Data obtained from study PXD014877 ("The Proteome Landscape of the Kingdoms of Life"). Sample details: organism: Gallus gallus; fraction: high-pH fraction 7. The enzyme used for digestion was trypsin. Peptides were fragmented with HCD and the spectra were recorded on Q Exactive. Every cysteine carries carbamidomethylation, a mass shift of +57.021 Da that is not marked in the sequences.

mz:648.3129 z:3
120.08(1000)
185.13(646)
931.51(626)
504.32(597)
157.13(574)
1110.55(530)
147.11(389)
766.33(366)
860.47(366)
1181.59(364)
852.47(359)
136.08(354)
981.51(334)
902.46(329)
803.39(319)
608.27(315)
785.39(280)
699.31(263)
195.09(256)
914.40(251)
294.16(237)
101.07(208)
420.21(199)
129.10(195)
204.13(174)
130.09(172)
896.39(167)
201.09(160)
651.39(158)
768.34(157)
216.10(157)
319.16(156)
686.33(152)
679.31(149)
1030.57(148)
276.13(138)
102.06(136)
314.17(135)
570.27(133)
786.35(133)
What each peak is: y1 (147.11), y2 (204.13), y3 (319.16), y4 (420.21), y6 (608.27), y7 (679.31), y8 (766.33), b8 (803.39), b9 (902.46), y1-H2O (129.10), y1-NH3 (130.09), b8-H2O (785.39), internal-SAG (216.10), Q immonium (101.07), F immonium (120.08), Y immonium (136.08)
Suggested sequence: YPSPASSIVFQSAGMTN(deam)GK 99%
Chemical formula: C85H131N21O29S
Calculated monoisotopic mass: 1941.9142 Da
Intensity explained: 40%
Bonds covered: 9 of 18
Protein's organism: Gallus gallus
Precursor neutral mass: 1941.917 Da
Residues the ladder does not order: Y1-I8, F10-Q11, G14-M15